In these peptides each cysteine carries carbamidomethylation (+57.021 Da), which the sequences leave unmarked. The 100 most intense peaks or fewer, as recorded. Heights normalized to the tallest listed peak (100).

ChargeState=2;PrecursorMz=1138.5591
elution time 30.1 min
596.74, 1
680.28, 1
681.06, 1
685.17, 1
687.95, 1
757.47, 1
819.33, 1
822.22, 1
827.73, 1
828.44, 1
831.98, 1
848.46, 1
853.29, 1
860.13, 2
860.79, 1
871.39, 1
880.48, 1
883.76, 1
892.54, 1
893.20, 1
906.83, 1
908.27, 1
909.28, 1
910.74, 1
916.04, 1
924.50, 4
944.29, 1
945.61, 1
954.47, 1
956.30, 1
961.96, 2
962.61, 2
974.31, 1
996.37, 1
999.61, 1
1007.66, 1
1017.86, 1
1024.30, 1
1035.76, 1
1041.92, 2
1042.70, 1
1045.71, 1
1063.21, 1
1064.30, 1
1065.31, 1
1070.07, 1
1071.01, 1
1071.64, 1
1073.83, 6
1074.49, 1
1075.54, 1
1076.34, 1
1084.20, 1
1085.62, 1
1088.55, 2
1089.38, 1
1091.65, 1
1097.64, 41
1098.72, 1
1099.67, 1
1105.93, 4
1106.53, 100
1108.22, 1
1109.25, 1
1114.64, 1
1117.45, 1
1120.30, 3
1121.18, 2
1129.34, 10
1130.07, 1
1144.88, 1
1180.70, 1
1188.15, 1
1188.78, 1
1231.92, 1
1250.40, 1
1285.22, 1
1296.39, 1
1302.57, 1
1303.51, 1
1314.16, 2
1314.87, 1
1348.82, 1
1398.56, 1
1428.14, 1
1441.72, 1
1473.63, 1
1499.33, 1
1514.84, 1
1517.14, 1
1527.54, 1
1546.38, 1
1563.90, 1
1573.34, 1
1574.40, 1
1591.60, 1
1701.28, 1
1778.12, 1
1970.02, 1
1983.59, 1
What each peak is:
860.13  y14^2+
924.50  y15^2+
1088.55  b9
1089.38  b9 isotope
1129.34  precursor-18^2+
Possible sequences:
1. EGLEEM(+15.99)LRNPENYPQATIR (0.90)
Chemical formula: C96H154N28O34S
Error: +5.9 ppm
Intensity explained: 9%
Bond coverage: 3 of 18
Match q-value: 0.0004
Organism: Trichococcus patagoniensis
Neutral mass: 2275.104 Da

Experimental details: The sample under study is from Trichococcus patagoniensis. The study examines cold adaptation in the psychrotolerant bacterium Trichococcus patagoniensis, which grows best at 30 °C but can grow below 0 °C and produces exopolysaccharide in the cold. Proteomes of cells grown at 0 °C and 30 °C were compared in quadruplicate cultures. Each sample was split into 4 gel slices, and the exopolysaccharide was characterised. Sample details: strain: DSM 18806T; material: cells; treatment: growth at 30 °C; extract: French press lysate, in-gel tryptic digest; fraction: gel slice a. The peptides come from proteins digested with trypsin. Fragmentation was carried out by CID, with LTQ Orbitrap as the instrument. Low-resolution MS/MS; allow 0.5 m/z on fragment masses.